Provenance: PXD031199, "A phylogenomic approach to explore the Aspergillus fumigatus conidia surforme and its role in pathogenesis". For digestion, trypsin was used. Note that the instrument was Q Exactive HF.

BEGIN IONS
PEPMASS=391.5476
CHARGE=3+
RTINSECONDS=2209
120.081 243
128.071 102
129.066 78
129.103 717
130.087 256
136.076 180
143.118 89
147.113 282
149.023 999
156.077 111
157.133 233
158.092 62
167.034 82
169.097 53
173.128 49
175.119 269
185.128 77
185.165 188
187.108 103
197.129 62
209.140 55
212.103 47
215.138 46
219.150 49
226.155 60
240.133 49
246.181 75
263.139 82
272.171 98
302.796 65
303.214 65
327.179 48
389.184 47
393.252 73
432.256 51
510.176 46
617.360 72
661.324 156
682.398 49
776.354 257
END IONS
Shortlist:
* VIAIDGGDEKR (0.99)
Chemical formula: C49H85N15O18
Monoisotopic mass: 1171.6197 Da
Residues whose order the peaks leave open: V1-I4, G6-D8
Identified fragments:
m/z 158.092: y1-NH3
m/z 175.119: y1
m/z 185.165: a2
m/z 303.214: y2
m/z 432.256: y3
m/z 661.324: y6
m/z 776.354: y7